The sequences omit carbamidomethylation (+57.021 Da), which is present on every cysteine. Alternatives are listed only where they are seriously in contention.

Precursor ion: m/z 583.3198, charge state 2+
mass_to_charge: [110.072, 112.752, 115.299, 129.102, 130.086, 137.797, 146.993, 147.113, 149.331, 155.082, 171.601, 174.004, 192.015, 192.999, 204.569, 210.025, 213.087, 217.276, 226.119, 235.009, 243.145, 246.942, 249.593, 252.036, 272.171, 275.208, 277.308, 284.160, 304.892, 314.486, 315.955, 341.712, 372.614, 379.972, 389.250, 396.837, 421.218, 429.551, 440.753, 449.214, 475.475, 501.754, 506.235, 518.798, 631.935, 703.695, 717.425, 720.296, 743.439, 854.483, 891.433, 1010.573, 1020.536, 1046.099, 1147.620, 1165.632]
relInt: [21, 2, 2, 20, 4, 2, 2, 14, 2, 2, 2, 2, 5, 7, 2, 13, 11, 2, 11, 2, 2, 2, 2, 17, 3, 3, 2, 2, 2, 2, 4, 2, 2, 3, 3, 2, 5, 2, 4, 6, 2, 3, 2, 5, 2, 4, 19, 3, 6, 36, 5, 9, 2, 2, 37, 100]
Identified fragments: {"y1": 147.113, "y2": 275.208, "y3": 389.250, "y7": 717.425, "y8": 854.483, "y10": 1010.573, "b2": 213.087, "b4": 449.214, "b5": 506.235, "b9": 891.433, "y1-H2O": 129.102, "y1-NH3": 130.086, "b10-NH3^2+": 501.754, "a3": 284.160, "a4": 421.218, "p": 1165.632, "imm. H": 110.072}
Best match: (+26)-EGVHGGTLNKK 85%
Theoretical neutral mass: 1164.6251 Da; Precursor error: -0.1 ppm; Explained intensity: 60%; Bond coverage: 8 of 10; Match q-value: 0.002; Stretches of unproven order: G6-L8

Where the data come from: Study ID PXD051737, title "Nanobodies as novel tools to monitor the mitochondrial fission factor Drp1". Species of origin: Homo sapiens. Proteins were proteolysed with trypsin. Instrument for these spectra: Q Exactive HF. The peak lists were processed by MaxQuant, which moves fragments of known charge to their 1+ m/z.